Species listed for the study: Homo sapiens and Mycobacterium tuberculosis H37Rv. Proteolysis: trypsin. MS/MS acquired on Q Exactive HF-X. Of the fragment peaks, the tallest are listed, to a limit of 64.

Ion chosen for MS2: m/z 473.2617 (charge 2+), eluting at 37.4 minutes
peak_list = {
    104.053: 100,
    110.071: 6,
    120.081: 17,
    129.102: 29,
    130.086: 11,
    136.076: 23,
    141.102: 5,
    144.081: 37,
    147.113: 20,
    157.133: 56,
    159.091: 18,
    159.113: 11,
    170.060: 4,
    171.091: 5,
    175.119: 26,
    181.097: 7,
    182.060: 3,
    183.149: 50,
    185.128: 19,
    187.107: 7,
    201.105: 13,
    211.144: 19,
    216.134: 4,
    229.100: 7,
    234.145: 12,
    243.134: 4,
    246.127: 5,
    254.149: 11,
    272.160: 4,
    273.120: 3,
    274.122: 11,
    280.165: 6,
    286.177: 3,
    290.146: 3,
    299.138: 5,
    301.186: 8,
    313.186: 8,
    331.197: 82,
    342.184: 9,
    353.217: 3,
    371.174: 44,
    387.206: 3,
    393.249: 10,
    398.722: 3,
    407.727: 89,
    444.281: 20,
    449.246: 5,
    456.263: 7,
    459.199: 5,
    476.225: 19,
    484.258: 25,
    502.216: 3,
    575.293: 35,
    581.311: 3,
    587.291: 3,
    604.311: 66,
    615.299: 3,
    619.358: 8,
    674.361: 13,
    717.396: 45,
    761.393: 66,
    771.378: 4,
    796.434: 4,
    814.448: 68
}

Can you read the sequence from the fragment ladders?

The precursor at m/z 473.2617, charge 2+, has a neutral mass of 944.509 Da.

From the C-terminus, the y series, with water plus one proton (19.018) as its origin:
y1 175.119: +156.101 = R
y2 290.146: +115.027 = D
y3 476.225: +186.079 = W
y4 575.293: +99.068 = V
y5 674.361: +99.068 = V
y6 761.393: +87.032 = S
From the last y ion to the whole peptide (MH+): 184.12 = a gap consistent with A + L/I

b ladder, read from the N-terminal end, beginning with a proton (1.007):
b2 185.128: +184.121 = a gap consistent with A + L/I
b3 272.160: +87.032 = S

Putting the steps together: <gap 184.121>SVVWDR. This is not a full sequence.

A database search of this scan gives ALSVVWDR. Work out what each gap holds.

AL weighs 184.121, for the gap of 184.121.
Whole peptide: calculated 944.508 Da, measured 944.509.

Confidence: 99%
Fragment matches: 157.133 (a2), 159.091 (immonium W), 175.119 (y1), 185.128 (b2), 254.149 (b3-H2O), 272.160 (b3), 273.120 (y2-NH3), 286.177 (internal SVV), 290.146 (y2), 353.217 (b4-H2O), 459.199 (y3-NH3), 476.225 (y3), 575.293 (y4), 674.361 (y5), 761.393 (y6)